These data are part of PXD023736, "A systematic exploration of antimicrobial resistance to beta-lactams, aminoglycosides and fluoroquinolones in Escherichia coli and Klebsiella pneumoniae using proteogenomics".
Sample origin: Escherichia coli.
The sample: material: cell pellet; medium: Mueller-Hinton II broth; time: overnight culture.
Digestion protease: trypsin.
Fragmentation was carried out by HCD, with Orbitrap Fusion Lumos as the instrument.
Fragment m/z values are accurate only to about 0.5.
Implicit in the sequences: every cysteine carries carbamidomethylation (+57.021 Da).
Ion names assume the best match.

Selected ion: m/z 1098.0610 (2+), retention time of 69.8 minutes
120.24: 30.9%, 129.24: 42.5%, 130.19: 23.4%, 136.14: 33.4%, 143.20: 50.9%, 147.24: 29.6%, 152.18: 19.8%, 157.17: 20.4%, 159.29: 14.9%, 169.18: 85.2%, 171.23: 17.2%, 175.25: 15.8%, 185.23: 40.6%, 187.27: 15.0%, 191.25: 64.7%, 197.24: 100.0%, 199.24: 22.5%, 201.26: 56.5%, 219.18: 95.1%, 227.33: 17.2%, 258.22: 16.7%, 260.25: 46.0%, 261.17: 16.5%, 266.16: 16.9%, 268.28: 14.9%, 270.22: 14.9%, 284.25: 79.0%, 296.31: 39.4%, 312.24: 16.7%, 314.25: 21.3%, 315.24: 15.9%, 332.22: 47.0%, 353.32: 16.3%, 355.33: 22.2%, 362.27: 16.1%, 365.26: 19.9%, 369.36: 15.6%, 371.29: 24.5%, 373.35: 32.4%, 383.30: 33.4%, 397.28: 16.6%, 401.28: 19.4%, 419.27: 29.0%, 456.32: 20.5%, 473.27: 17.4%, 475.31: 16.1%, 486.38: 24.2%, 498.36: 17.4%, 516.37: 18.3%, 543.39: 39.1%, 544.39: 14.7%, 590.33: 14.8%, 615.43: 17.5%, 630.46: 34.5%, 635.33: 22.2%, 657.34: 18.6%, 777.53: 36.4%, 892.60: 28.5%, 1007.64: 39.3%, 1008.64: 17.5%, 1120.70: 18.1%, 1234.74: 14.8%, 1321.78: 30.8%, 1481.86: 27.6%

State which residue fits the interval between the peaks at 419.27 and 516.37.
Spacing 97.10 -> proline (P), residue mass 97.05.

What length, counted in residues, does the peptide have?
The peptide has 20 residues.

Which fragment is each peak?
b(2) (219.18), a(2) (191.25), b(3) (332.22), y(2) (260.25), y(1)-H2O (129.24), y(9) (1007.64), y(5) (543.39), y(7) (777.53), y(6) (630.46), y(3) (373.35), imm. F (120.24), y(12) (1321.78), y(1) (147.24), b(4) (419.27), y(8) (892.60), y(13) (1481.86), y(4) (486.38), y(3)-H2O (355.33), b(3)-H2O (314.25), b(4)-H2O (401.28), b(5) (516.37), y(10) (1120.70), b(6) (615.43), y(9) 13C (1008.64), b(5)-H2O (498.36), y(11) (1234.74), y(5) 13C (544.39)

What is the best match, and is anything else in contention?
SMISPVVCSNIDDFSGLIIK - very high

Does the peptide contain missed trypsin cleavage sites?
Missed cleavages: none.

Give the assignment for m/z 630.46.
You are looking at y(6) at m/z 630.46, which corresponds to the last 6 residues (SGLIIK), charge 1+.